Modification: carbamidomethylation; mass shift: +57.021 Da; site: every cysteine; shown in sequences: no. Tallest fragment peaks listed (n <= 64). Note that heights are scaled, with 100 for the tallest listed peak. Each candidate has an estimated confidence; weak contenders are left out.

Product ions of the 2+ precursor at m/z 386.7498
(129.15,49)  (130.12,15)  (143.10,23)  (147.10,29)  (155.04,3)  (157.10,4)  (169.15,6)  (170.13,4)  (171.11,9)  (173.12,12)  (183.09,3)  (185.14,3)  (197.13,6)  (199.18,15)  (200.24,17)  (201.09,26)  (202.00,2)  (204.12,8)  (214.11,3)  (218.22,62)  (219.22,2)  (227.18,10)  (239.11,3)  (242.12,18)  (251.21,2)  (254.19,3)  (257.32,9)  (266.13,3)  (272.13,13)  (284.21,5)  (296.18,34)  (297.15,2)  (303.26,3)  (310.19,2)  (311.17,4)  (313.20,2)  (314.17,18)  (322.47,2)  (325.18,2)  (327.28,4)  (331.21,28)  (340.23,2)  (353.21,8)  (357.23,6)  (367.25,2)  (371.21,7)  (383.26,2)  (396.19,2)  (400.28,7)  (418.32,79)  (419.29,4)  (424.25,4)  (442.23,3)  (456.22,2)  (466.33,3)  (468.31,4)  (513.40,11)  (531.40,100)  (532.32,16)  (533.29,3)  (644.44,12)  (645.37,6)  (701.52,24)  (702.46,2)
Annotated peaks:
147.10 → y1
218.22 → y2
331.21 → y3
418.32 → y4
531.40 → y5
644.44 → y6
701.52 → y7
129.15 → b2
242.12 → b3
442.23 → b5
200.24 → y2-H2O
400.28 → y4-H2O
513.40 → y5-H2O
257.32 → y5-H2O++
424.25 → b5-H2O
214.11 → a3
327.28 → a4
419.29 → y4 isotope
532.32 → y5 isotope
645.37 → y6 isotope
702.46 → y7 isotope
Possible identities:
1. AGILSLAK [99%]
Modifications: none
Formula: C35H65N9O10
Precursor error: -0.5 ppm
Intensity explained: 62%
Bond coverage: 7 of 7
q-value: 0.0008

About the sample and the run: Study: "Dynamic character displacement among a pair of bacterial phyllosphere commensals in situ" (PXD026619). Organisms in this study: Rhizobium sp. Leaf68 and Sphingomonas sp. Leaf257. Proteins were subjected to digestion with trypsin. The mass spectrometer used was Orbitrap Fusion, with HCD as the fragmentation method. Expect fragment mass errors of up to 0.5 m/z.